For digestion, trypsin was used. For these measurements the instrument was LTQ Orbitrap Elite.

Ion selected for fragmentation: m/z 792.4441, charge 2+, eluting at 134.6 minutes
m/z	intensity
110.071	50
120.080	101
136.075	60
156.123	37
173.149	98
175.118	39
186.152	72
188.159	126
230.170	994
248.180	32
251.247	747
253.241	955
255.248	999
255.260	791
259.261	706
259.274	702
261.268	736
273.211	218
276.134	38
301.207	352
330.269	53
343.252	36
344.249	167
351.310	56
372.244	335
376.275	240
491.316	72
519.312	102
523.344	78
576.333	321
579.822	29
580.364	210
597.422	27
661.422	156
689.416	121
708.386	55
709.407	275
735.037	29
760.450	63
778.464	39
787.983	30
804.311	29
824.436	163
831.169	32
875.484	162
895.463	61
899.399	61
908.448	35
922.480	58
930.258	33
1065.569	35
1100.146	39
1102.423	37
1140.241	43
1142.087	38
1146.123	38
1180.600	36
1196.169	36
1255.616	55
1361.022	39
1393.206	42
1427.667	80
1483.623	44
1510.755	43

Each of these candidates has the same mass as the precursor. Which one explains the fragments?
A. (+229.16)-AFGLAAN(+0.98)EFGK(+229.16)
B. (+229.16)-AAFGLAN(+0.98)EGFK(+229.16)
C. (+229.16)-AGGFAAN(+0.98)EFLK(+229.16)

(B)
Matched fragment ions of the b and y series: 9 for A, 14 for B and 2 for C.

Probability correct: 99%
Fragment matches:
imm(F): 120.080
intact tag: 230.170
a1: 273.211
int(AFG): 276.134
b1: 301.207
a2: 344.249
b2: 372.244
y1: 376.275
a3: 491.316
b3: 519.312
y2: 523.344
b4: 576.333
y3: 580.364
a5: 661.422
b5: 689.416
y4: 709.407
b6: 760.450
y5: 824.436
b7: 875.484
y6: 895.463
y8: 1065.569